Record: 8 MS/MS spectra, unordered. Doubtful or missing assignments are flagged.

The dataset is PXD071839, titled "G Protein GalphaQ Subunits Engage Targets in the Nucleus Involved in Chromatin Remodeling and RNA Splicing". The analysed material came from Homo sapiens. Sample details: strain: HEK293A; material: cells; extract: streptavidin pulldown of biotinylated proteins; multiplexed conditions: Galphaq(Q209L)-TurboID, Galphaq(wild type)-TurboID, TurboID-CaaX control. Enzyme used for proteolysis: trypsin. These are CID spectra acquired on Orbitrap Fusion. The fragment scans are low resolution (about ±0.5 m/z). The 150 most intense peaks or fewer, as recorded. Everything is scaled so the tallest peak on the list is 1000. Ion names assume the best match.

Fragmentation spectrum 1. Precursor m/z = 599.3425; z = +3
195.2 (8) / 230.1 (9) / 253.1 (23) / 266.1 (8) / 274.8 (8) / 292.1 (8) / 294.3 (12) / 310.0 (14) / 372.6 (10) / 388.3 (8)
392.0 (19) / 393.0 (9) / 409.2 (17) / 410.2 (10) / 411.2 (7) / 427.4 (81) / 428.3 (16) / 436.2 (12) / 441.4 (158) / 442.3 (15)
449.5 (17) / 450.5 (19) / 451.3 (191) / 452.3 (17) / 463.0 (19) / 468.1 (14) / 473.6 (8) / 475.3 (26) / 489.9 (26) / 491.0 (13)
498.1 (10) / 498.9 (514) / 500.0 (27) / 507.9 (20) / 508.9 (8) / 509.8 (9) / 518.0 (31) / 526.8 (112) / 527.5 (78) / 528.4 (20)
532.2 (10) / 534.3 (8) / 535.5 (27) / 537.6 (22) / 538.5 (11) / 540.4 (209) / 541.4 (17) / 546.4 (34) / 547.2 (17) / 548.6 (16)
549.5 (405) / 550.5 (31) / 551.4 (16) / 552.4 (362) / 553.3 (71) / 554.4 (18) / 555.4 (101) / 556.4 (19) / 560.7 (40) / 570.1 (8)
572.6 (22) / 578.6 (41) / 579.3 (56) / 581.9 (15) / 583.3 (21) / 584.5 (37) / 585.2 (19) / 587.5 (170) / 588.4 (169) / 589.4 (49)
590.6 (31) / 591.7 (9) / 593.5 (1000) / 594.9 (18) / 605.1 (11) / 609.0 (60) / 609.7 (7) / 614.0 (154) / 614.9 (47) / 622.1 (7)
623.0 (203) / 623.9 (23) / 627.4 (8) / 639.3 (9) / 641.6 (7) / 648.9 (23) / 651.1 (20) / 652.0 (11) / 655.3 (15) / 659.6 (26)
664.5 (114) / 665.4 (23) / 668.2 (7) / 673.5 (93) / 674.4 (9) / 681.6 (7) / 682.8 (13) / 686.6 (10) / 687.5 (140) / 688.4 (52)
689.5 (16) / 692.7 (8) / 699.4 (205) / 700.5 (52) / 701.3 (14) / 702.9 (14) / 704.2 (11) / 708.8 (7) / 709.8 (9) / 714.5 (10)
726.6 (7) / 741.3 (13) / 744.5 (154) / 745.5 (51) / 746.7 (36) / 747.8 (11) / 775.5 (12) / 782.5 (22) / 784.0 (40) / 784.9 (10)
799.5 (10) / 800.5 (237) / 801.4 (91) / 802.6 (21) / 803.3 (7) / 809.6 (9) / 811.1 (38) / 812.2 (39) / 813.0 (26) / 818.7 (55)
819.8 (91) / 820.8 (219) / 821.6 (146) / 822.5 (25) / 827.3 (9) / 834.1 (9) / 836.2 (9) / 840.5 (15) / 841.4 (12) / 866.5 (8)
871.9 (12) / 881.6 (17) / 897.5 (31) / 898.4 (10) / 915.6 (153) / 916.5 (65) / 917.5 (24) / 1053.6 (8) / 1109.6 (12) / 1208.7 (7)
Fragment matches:
mz,ion
451.3,y1
552.4,y2
699.4,y3
800.5,y4
915.6,y5
526.8,y6^2
555.4,y7^2
475.3,b2
687.5,b4
744.5,b5
441.4,b6^2
498.9,b7^2
549.5,b8^2
623.0,b9^2
673.5,b10^2
782.5,y4-18
897.5,y5-18
540.4,b8-18^2
614.0,b9-18^2
664.5,b10-18^2
593.5,precursor-18^3
452.3,y1 isotope
553.3,y2 isotope
688.4,b4 isotope
700.5,y3 isotope
745.5,b5 isotope
801.4,y4 isotope
898.4,y5-18 isotope
916.5,y5 isotope
Putative peptide: [+304.2071]-ST[-18.0106]LVGHDTFTK[+304.2071] [fair]; else [+304.2071]-S[-18.0106]TLVGHDTFTK[+304.2071] [speculative]

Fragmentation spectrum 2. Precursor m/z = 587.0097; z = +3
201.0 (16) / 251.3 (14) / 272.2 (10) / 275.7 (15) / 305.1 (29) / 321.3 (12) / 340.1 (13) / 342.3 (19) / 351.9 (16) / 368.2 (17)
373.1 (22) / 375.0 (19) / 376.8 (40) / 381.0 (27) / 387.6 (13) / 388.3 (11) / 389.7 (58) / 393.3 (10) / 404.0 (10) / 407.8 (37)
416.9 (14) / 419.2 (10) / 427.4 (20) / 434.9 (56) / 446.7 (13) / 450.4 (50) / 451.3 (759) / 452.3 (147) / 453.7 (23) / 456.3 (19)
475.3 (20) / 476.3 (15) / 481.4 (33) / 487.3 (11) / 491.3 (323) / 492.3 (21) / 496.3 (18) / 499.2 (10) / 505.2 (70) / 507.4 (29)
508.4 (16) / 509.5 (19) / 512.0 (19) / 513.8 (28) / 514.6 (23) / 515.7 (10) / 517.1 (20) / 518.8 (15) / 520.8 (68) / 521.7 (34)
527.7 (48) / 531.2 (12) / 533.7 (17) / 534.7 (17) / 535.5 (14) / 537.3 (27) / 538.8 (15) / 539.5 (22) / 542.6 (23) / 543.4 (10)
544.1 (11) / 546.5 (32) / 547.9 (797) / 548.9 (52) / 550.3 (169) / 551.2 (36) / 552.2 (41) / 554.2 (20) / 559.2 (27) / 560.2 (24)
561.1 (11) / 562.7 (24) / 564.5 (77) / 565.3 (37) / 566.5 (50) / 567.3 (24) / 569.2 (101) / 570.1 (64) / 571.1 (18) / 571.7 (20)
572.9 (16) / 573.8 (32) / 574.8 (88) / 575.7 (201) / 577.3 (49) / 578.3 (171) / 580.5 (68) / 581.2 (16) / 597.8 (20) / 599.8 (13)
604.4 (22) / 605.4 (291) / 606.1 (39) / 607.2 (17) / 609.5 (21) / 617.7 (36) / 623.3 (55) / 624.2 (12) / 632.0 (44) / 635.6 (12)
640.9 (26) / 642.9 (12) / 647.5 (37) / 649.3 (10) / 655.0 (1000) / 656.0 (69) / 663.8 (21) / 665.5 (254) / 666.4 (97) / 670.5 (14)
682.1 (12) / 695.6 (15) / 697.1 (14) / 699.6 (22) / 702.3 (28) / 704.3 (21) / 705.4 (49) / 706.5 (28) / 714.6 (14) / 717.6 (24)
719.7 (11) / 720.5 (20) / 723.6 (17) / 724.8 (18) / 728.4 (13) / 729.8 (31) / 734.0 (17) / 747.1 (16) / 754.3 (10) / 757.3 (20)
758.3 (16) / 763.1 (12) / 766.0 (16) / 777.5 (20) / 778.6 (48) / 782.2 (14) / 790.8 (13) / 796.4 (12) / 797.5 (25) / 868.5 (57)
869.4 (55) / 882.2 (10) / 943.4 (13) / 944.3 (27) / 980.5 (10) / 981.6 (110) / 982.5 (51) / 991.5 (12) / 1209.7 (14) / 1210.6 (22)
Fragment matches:
mz,ion
451.3,y1
550.3,y2
665.5,y3
778.6,y4
705.4,b4
868.5,b5
981.6,b6
491.3,b6^2
547.9,b7^2
605.4,b8^2
655.0,b9^2
647.5,y3-18
578.3,a3
452.3,y1 isotope
551.2,y2 isotope
666.4,y3 isotope
706.5,b4 isotope
982.5,b6 isotope
Putative peptide: [+304.2071]-EN[+0.9840]GVYLIDVK[+304.2071] [firm]

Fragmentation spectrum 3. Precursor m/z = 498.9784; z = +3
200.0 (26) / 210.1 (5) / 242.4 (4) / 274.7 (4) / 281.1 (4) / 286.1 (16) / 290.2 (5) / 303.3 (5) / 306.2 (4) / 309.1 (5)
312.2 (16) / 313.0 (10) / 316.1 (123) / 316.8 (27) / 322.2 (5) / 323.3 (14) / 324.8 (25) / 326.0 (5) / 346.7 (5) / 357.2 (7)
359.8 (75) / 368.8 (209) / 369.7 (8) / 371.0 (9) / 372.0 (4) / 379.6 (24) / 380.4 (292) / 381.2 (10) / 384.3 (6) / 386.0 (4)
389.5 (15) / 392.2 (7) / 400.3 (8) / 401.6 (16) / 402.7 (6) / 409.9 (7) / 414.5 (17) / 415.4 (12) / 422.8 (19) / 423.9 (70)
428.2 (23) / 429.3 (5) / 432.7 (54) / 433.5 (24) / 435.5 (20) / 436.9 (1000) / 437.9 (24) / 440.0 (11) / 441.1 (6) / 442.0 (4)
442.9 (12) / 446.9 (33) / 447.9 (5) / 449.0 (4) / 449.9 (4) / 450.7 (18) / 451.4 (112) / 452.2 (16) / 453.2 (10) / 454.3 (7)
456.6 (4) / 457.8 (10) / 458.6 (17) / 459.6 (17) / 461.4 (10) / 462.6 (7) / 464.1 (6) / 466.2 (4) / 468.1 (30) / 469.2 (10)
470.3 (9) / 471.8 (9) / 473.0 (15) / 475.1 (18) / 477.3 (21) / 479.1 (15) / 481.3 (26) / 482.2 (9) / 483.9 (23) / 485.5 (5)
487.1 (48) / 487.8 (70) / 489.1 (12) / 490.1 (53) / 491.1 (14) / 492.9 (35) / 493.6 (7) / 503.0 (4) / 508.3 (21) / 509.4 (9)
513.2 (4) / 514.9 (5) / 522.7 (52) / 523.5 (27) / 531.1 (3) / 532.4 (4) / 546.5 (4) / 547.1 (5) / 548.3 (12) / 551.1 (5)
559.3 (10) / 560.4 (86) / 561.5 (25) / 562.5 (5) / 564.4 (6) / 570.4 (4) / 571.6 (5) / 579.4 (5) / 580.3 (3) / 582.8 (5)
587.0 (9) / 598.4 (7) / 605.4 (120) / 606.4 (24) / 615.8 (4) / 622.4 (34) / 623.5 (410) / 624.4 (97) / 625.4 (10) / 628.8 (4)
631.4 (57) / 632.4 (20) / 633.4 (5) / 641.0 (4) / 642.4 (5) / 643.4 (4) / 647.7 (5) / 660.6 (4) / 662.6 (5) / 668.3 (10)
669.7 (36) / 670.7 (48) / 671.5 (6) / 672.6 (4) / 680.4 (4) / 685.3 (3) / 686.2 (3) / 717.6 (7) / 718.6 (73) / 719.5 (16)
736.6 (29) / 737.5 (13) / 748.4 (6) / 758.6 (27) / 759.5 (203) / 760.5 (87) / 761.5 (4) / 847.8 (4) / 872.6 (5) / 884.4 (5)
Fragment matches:
mz,ion
451.4,y1
508.3,y2
623.5,y3
736.6,y4
368.8,y4^2
432.7,y5^2
631.4,b4
316.1,b4^2
759.5,b5
380.4,b5^2
436.9,b6^2
605.4,y3-18
560.4,b3 or y8^2
452.2,y1 isotope
509.4,y2 isotope
624.4,y3 isotope
632.4,b4 isotope
737.5,y4 isotope
760.5,b5 isotope
Putative peptide: [+304.2071]-AAIAQLN[+0.9840]GK[+304.2071] [firm]

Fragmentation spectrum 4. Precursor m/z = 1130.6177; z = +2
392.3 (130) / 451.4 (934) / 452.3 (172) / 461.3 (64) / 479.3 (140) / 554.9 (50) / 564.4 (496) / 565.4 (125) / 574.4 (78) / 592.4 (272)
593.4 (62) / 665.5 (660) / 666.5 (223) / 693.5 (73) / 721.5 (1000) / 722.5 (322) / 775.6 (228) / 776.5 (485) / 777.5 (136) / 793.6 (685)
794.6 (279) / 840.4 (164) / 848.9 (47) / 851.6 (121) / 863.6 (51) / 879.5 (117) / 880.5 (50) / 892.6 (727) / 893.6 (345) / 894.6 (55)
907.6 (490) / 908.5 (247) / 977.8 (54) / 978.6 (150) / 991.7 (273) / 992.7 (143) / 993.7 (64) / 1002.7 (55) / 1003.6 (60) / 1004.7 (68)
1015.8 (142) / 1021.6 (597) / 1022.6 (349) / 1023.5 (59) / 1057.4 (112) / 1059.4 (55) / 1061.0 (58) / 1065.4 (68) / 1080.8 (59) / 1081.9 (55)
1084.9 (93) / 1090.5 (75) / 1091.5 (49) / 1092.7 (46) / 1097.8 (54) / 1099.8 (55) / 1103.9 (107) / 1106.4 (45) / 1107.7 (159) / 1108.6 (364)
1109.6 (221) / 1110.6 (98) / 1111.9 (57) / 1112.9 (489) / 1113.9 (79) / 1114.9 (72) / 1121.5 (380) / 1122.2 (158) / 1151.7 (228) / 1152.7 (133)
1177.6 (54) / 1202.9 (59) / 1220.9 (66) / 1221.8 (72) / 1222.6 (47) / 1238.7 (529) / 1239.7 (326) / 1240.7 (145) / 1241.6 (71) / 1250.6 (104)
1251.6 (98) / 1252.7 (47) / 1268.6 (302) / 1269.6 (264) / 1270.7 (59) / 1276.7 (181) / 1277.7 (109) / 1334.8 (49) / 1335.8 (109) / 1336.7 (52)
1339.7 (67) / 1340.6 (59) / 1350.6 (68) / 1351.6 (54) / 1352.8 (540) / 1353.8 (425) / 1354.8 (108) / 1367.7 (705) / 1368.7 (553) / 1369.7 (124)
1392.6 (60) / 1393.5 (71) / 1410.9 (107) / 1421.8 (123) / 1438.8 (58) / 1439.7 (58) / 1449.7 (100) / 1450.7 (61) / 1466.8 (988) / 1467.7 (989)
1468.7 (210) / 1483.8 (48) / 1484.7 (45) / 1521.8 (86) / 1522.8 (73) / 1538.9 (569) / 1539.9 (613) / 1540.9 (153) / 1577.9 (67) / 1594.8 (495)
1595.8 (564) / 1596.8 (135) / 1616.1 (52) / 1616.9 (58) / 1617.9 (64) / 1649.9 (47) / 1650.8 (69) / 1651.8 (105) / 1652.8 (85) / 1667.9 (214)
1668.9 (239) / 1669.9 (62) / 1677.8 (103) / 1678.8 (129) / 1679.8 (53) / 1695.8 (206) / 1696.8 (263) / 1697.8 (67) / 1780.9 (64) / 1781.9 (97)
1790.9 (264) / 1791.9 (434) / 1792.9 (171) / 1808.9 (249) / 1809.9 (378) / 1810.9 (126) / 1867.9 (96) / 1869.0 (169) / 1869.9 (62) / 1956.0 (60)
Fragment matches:
mz,ion
665.5,y3
793.6,y4
892.6,y5
991.7,y6
1151.7,y7
1238.7,y8
1352.8,y9
1538.9,y10
1667.9,y11
1867.9,y13
392.3,b1
479.3,b2
592.4,b3
721.5,b4
907.6,b5
1021.6,b6
1108.6,b7
1268.6,b8
1367.7,b9
1466.8,b10
1594.8,b11
1695.8,b12
1808.9,b13
775.6,y4-18
776.5,y4-17
1221.8,y8-17
1334.8,y9-18
1335.8,y9-17
1521.8,y10-17
1649.9,y11-18
1650.8,y11-17
461.3,b2-18
574.4,b3-18
1003.6,b6-18
1090.5,b7-18
1250.6,b8-18
1350.6,b9-17
1449.7,b10-17
1577.9,b11-17
1677.8,b12-18
1678.8,b12-17
1790.9,b13-18
693.5,a4
879.5,a5
1339.7,a9
1438.8,a10
451.4,y1 or a2
564.4,y2 or a3
1121.5,precursor-18^2
593.4,b3 isotope
666.5,y3 isotope
722.5,b4 isotope
777.5,y4-17 isotope
794.6,y4 isotope
893.6,y5 isotope
908.5,b5 isotope
992.7,y6 isotope
1022.6,b6 isotope
1109.6,b7 isotope
1152.7,y7 isotope
1222.6,y8-17 isotope
1239.7,y8 isotope
1269.6,b8 isotope
1336.7,y9-17 isotope
1351.6,b9-17 isotope
1353.8,y9 isotope
1368.7,b9 isotope
1450.7,b10-17 isotope
1467.7,b10 isotope
1522.8,y10-17 isotope
1539.9,y10 isotope
1595.8,b11 isotope
1668.9,y11 isotope
1679.8,b12-17 isotope
1696.8,b12 isotope
Putative peptide: [+304.2071]-SSLEWNSC[+57.0215]VVQTLK[+304.2071] via the M+1 peak [good]

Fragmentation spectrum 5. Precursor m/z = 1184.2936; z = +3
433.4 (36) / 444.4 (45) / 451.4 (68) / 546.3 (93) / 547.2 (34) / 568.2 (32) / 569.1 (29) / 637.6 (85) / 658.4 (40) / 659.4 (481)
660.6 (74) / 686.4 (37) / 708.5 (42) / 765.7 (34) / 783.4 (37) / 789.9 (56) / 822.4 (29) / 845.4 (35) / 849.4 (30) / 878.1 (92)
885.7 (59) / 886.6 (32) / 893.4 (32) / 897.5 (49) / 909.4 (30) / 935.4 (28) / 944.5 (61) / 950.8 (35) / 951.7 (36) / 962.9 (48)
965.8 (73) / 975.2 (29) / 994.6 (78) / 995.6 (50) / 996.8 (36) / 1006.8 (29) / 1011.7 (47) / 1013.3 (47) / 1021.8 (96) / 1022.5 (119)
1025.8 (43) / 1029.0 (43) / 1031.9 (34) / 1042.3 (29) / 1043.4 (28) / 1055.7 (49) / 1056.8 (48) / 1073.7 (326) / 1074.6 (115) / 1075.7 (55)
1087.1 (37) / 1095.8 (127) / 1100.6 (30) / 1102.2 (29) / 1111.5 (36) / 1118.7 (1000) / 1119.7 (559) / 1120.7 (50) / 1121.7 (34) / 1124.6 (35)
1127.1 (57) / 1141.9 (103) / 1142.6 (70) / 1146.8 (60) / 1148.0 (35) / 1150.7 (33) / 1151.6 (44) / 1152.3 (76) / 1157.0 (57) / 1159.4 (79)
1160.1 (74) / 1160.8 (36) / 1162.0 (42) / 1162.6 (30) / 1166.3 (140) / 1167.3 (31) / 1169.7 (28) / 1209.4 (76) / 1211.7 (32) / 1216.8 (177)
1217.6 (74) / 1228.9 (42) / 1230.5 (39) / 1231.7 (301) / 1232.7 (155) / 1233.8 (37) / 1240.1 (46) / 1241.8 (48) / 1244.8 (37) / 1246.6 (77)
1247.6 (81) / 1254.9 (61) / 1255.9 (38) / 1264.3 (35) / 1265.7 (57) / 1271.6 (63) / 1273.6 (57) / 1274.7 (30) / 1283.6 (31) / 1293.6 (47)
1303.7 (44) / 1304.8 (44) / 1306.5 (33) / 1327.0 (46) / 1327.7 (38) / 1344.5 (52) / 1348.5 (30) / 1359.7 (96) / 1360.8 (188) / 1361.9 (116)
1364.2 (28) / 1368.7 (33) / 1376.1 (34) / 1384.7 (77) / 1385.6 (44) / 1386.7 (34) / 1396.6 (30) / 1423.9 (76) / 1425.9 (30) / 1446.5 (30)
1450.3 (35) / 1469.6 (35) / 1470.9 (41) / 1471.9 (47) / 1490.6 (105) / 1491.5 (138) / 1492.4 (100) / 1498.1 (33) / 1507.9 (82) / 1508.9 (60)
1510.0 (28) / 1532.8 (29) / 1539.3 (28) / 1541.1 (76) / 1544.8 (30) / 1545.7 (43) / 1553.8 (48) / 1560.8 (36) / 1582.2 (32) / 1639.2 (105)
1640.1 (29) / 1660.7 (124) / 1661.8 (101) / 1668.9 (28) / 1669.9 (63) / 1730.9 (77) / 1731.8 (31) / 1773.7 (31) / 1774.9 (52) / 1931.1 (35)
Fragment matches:
mz,ion
444.4,y4
1021.8,y9
1118.7,y10
1231.7,y11
1360.8,y12
1507.9,y13
433.4,b1
546.3,b2
659.4,b3
885.7,b5
1073.7,b7
1241.8,b9
1669.9,b13
1095.8,b17^2
1216.8,b19^2
1639.2,b27^2
547.2,b2 isotope
660.6,b3 isotope
886.6,b5 isotope
1074.6,b7 isotope
1119.7,y10 isotope
1232.7,y11 isotope
1361.9,y12 isotope
1508.9,y13 isotope
Putative peptide: [+304.2071]-QLLPESTPAGNQEMELFELPATYEIGIVR via the M+1 peak [fair]; else [+304.2071]-QLLPESTPAGN[+0.9840]QEMELFELPATYEIGIVR [speculative]

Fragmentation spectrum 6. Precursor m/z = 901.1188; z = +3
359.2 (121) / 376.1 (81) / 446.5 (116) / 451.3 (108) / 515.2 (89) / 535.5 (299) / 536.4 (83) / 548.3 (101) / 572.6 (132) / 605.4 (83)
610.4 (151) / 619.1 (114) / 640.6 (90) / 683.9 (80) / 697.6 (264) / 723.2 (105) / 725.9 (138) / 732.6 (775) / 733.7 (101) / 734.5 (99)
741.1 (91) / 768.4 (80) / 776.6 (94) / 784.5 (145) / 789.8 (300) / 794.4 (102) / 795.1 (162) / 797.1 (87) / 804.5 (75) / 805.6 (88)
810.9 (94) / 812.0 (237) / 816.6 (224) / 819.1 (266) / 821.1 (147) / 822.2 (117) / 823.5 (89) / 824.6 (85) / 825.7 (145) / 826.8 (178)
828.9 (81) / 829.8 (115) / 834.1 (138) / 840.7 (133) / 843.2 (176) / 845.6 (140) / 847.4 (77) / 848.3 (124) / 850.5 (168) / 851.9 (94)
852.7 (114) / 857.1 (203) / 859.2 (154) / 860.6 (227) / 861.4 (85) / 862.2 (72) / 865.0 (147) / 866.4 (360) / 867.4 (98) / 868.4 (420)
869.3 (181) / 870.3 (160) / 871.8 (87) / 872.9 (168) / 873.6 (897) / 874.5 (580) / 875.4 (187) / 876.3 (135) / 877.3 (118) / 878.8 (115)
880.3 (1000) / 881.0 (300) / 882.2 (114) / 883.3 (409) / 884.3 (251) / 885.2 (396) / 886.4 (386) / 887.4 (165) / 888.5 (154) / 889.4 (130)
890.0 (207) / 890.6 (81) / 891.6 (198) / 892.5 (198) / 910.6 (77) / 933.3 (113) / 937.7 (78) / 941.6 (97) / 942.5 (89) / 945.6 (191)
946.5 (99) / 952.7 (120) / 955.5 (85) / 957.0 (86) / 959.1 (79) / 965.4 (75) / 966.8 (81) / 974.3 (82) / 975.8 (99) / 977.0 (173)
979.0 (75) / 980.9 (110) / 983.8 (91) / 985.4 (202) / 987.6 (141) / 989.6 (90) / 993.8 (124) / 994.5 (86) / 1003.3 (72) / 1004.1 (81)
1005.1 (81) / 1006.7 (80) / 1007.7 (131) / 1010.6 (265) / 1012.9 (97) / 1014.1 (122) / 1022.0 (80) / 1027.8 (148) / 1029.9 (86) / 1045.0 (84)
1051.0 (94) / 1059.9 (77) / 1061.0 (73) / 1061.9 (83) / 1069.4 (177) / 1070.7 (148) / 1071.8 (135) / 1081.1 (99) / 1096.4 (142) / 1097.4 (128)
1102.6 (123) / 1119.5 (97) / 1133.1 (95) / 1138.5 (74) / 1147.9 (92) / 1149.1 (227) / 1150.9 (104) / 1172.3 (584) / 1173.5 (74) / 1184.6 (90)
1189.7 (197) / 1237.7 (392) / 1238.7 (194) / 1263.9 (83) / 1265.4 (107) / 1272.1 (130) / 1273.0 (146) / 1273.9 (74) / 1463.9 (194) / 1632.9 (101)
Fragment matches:
mz,ion
359.2,y3
697.6,y6
784.5,y7
821.1,y15^2
885.2,y16^2
1070.7,y20^2
376.1,b1
804.5,b6
933.3,b7
1189.7,b9
1003.3,b17^2
1172.3,b20^2
868.4,y8-17
869.3,y8-17 isotope
Putative peptide: [+304.2071]-AEGGQGEQQPLSGSWTSPQLPSR [speculative]; else [+304.2071]-ALQNC[+57.0215]C[+57.0215]SVPSPLPPEDAGTGGLR via the M+1 peak [speculative]

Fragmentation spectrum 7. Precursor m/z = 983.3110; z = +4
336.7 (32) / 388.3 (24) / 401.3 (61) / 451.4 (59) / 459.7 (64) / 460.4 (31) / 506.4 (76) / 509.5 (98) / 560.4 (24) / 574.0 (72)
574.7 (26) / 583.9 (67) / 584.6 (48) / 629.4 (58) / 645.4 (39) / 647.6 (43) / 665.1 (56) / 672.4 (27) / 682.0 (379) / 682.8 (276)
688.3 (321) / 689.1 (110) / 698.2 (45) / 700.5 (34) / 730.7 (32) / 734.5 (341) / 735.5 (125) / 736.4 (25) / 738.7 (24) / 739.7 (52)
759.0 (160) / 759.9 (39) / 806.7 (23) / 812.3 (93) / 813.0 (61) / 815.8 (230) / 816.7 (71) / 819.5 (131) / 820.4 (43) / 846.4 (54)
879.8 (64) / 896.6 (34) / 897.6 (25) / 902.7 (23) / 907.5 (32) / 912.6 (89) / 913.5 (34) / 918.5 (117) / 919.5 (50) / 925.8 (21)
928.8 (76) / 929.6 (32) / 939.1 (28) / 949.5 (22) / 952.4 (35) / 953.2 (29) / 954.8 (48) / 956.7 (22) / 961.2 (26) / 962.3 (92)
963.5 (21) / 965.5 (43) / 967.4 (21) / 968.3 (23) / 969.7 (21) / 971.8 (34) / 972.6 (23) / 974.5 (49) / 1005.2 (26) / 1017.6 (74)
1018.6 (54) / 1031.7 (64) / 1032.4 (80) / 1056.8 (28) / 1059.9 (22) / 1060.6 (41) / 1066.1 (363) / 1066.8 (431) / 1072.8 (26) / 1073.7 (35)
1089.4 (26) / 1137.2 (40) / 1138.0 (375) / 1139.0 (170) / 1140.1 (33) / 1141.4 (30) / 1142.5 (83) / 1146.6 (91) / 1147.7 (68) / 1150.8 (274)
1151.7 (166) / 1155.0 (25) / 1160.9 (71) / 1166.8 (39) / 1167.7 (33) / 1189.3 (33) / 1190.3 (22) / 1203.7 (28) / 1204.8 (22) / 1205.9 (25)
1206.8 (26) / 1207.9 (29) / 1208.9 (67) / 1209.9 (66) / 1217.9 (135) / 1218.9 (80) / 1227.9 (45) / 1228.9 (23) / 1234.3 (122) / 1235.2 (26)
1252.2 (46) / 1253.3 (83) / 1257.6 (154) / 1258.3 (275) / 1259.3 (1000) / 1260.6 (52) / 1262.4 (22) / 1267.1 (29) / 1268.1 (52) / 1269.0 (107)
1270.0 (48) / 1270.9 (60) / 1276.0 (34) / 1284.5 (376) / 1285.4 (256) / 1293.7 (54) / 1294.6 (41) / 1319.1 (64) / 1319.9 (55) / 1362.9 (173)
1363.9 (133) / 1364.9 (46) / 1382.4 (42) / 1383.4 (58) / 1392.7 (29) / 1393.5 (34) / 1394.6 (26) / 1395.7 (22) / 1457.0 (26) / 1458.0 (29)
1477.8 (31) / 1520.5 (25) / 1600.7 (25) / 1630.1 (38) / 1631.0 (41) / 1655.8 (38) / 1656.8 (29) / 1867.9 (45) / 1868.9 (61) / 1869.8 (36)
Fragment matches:
mz,ion
451.4,y1
734.5,y4
1166.8,y5
1362.9,y7
682.0,y7^2
1630.1,y10
815.8,y10^2
1138.0,y13^2
759.0,y13^3
1217.9,y14^2
812.3,y14^3
506.4,b2
819.5,b5
918.5,b6
1017.6,b7
509.5,b7^2
1146.6,b8
1293.7,b9
1655.8,b12
1867.9,b14
1150.8,b15^2
1284.5,b18^2
1066.1,b21^3
1259.3,y15-18^2
735.5,y4 isotope
820.4,b5 isotope
919.5,b6 isotope
1018.6,b7 isotope
1147.7,b8 isotope
1167.7,y5 isotope
1294.6,b9 isotope
1363.9,y7 isotope
1631.0,y10 isotope
1656.8,b12 isotope
1868.9,b14 isotope
Putative peptide: [+304.2071]-SNPSEVVEFTTC[+57.0215]PDK[+304.2071]PGIPVK[+304.2071]PSVK[+304.2071] via the M+1 peak [firm]

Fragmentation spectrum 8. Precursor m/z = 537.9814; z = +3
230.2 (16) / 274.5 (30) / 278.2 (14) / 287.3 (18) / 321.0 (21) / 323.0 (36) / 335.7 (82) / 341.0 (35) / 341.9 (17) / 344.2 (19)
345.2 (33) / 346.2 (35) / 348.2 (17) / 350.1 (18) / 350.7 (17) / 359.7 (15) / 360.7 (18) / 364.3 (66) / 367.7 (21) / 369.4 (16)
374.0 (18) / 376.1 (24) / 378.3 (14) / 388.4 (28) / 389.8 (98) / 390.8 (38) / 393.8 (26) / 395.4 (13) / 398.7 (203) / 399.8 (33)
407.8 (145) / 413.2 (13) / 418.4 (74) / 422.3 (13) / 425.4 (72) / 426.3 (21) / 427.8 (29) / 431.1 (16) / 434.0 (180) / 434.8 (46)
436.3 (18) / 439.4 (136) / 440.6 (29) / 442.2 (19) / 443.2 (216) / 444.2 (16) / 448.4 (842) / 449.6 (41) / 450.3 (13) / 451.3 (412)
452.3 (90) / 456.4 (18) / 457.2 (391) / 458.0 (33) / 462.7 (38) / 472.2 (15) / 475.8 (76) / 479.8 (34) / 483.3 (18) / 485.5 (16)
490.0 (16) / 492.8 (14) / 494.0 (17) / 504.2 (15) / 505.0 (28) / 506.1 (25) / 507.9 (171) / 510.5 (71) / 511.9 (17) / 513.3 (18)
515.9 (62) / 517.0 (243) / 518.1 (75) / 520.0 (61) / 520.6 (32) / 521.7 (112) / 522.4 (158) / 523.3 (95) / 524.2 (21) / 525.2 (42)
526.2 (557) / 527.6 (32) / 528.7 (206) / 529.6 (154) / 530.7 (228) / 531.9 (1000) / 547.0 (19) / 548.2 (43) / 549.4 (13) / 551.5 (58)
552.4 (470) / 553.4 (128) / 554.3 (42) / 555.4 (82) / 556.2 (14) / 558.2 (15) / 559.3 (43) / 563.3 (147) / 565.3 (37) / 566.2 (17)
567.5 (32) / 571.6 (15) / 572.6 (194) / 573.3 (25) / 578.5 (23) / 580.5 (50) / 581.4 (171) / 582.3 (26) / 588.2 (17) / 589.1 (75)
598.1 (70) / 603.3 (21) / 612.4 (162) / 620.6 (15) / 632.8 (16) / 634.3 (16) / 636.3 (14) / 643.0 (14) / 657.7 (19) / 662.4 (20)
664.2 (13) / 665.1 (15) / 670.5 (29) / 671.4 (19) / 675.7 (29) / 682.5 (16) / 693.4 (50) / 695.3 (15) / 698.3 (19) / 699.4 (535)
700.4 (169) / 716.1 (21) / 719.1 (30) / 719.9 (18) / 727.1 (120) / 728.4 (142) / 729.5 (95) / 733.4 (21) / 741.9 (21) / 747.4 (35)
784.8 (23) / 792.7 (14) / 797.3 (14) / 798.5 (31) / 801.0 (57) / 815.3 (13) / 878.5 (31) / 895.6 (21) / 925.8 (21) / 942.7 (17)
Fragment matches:
mz,ion
451.3,y1
552.4,y2
699.4,y3
798.5,y4
443.2,y5^2
418.4,b1
555.4,b2
670.5,b3
335.7,b3^2
407.8,b5^2
457.2,b6^2
530.7,b7^2
581.4,b8^2
398.7,b5-18^2
448.4,b6-18^2
572.6,b8-18^2
531.9,precursor-18^3
452.3,y1 isotope
553.4,y2 isotope
556.2,b2 isotope
700.4,y3 isotope
Putative peptide: [+304.2071]-IHN[+0.9840]GSVFTK[+304.2071] [firm]